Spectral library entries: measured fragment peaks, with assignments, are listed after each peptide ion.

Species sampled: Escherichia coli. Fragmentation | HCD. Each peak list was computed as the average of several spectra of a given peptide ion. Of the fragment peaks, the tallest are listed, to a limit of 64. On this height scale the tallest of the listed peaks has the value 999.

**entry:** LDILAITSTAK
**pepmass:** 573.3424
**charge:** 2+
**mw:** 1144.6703
m/z          intensità    assegnazione
84.0448      48
84.0812      78           imm. K-17
86.0969      999          imm. L/I
86.1000      13
87.0557      10
101.0713     21
102.0554     12
104.0530     24
110.0714     100
120.0808     148
124.4583     103
124.4978     108
124.5068     59
124.5143     54
124.5236     62
124.5360     47
124.5529     95
124.5585     17
124.6279     11
129.1023     68           y1-18
130.0863     39           y1-17
136.0755     66
143.1176     15
147.1125     81           y1
155.0813     23
157.1332     38
175.1186     40
183.1127     59
183.1487     11
185.1644     36
199.1803     70           internal IL-28
201.1233     105          a2
215.1389     41           internal IT
217.1349     35
227.1748     37           internal IL
229.1180     168          b2
232.1402     36
242.1489     11
260.1963     25
301.7857     165
302.1487     15
314.2068     53           a3
319.1968     26           y3
342.2016     130          b3
406.2286     60           y4
413.2385     26           internal DILA
498.0580     14
507.2761     82           y5
527.2837     12
620.3610     94           y6
691.3972     218          y7
804.4822     137          y8
Est. probability: 99%

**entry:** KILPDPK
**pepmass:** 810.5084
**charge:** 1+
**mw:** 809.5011
m/z          intensità    assegnazione
70.0659      46           imm. P
84.0813      350          imm. K-17
97.3670      68
101.1077     95           a1
129.1023     128          y1-18
147.1127     31           y1
181.1336     31
197.1646     146
226.1549     85           y2-18
244.1394     19
244.1652     999          y2
244.1913     17
326.1716     84           internal LPD
327.2750     34           a3
337.2588     41
338.2425     18
355.2692     147          b3
438.2360     22           y4-18
456.2449     451          y4
567.3499     369          b5
569.3297     101          y5
682.4125     21           y6
Est. probability: 99%